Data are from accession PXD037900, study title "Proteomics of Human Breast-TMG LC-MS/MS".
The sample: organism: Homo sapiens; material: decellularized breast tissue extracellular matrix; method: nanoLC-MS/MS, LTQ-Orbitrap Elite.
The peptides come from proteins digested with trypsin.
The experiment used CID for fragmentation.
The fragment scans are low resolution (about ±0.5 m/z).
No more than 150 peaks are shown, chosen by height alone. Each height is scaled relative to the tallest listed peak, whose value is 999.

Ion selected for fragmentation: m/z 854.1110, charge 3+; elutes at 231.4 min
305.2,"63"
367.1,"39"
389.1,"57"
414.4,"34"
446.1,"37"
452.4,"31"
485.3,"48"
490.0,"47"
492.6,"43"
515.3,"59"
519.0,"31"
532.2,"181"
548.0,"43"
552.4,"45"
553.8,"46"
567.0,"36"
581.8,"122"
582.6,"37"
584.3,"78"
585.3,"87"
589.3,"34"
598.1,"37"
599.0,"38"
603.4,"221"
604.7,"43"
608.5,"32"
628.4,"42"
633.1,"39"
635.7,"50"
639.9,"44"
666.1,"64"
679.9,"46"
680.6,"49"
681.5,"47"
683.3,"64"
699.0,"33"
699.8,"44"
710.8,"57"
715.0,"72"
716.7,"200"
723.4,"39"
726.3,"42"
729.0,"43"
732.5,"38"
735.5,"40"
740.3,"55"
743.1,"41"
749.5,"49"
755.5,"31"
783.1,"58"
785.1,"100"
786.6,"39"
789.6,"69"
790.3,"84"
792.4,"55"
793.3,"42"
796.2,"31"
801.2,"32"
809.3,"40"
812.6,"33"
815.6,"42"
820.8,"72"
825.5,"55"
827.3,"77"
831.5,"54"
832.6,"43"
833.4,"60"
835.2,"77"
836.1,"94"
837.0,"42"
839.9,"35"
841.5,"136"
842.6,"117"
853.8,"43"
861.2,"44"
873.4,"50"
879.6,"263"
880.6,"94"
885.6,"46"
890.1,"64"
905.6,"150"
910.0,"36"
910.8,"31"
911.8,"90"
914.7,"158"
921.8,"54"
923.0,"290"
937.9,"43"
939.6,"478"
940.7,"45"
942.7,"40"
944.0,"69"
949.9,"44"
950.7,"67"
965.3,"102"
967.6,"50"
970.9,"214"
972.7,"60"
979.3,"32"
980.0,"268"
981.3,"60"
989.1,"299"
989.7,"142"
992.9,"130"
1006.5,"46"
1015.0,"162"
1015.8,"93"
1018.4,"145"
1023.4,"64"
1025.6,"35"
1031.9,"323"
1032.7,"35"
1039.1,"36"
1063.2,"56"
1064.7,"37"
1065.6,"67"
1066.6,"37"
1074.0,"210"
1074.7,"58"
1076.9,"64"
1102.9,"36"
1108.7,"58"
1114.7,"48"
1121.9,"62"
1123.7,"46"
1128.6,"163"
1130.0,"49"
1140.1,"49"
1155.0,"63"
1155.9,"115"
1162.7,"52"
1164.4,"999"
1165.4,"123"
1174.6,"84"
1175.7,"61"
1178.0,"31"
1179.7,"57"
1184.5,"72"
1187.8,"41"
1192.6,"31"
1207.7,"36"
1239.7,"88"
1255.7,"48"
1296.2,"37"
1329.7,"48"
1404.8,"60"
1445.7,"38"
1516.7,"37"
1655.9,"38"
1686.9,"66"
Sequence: GQEVAVVGGGNTAVEEALYLANIASK (0.99)
Theoretical neutral mass: 2559.3180 Da; Explained intensity: 35%; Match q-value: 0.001; Neutral mass: 2559.311 Da; Residues the ladder does not order: G1-V4, G8-V14, E15-A17, N22-I23, S25-K26
Labelled peaks:
- y3+, 305.2
- y5+, 532.2
- y6+, 603.4
- y7+, 716.7
- y8+, 879.6
- y9+, 992.9
- y19++, 939.6
- y20++, 989.1
- y22++, 1074.0
- b4+, 414.4
- b5+, 485.3
- b14+, 1239.7
- b17++, 785.1
- b18++, 841.5
- b19++, 923.0
- b21++, 1015.0
- b23++, 1128.6
- b24++, 1164.4
- y6-H2O+, 585.3
- y8+ M+1, 880.6